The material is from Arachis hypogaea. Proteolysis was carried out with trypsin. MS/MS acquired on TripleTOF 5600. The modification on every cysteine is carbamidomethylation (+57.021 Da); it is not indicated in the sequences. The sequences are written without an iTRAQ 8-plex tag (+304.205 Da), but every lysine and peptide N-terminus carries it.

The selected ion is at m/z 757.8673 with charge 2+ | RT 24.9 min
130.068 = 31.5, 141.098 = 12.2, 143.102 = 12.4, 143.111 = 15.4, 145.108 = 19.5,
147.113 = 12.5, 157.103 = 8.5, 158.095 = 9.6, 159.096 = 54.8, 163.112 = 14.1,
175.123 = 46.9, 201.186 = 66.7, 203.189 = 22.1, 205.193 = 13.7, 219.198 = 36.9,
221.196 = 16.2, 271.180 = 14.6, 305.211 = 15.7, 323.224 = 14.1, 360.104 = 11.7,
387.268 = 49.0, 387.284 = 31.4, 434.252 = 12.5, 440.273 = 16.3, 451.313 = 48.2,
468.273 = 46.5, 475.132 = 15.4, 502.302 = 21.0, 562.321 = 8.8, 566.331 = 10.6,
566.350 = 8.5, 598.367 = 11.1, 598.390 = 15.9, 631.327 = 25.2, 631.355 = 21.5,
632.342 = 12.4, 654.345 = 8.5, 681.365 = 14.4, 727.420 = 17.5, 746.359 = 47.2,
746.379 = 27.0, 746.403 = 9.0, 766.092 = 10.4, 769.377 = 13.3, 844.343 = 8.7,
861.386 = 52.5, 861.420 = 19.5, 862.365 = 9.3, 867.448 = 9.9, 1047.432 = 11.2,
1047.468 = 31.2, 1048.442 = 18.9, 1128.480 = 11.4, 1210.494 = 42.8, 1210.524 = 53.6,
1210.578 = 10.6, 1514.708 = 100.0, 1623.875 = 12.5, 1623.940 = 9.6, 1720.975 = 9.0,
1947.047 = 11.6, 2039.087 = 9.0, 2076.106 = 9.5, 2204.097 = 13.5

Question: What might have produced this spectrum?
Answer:
* YWN[Deamidated]DEDVLR | 99%

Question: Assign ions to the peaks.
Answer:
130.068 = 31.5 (?), 141.098 = 12.2 (?), 143.102 = 12.4 (?), 143.111 = 15.4 (?), 145.108 = 19.5 (?),
147.113 = 12.5 (?), 157.103 = 8.5 (?), 158.095 = 9.6 (y1-17), 159.096 = 54.8 (?), 163.112 = 14.1 (?),
175.123 = 46.9 (?), 201.186 = 66.7 (?), 203.189 = 22.1 (?), 205.193 = 13.7 (?), 219.198 = 36.9 (?),
221.196 = 16.2 (?), 271.180 = 14.6 (y2-17), 305.211 = 15.7 (cleaved tag), 323.224 = 14.1 (?), 360.104 = 11.7 (internal N[Deamidated]DE),
387.268 = 49.0 (y3), 387.284 = 31.4 (?), 434.252 = 12.5 (?), 440.273 = 16.3 (a1), 451.313 = 48.2 (?),
468.273 = 46.5 (b1), 475.132 = 15.4 (?), 502.302 = 21.0 (y4), 562.321 = 8.8 (?), 566.331 = 10.6 (?),
566.350 = 8.5 (?), 598.367 = 11.1 (?), 598.390 = 15.9 (?), 631.327 = 25.2 (y5), 631.355 = 21.5 (?),
632.342 = 12.4 (?), 654.345 = 8.5 (b2), 681.365 = 14.4 (?), 727.420 = 17.5 (?), 746.359 = 47.2 (y6),
746.379 = 27.0 (?), 746.403 = 9.0 (?), 766.092 = 10.4 (?), 769.377 = 13.3 (b3), 844.343 = 8.7 (?),
861.386 = 52.5 (y7), 861.420 = 19.5 (?), 862.365 = 9.3 (?), 867.448 = 9.9 (?), 1047.432 = 11.2 (?),
1047.468 = 31.2 (y8), 1048.442 = 18.9 (?), 1128.480 = 11.4 (b6), 1210.494 = 42.8 (?), 1210.524 = 53.6 (b7-17),
1210.578 = 10.6 (?), 1514.708 = 100.0 (?), 1623.875 = 12.5 (?), 1623.940 = 9.6 (?), 1720.975 = 9.0 (?),
1947.047 = 11.6 (?), 2039.087 = 9.0 (?), 2076.106 = 9.5 (?), 2204.097 = 13.5 (?)

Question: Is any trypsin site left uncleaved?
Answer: Missed sites: 0.

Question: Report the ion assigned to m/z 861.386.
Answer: That's y7 at m/z 861.386, in other words the last 7 residues (NDEDVLR), charge 1+.

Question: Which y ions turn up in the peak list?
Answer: y3, y4, y5, y6, y7 and y8.

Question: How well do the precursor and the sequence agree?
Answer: Referenced to the computed m/z of 757.8751, the error is -10.2 ppm.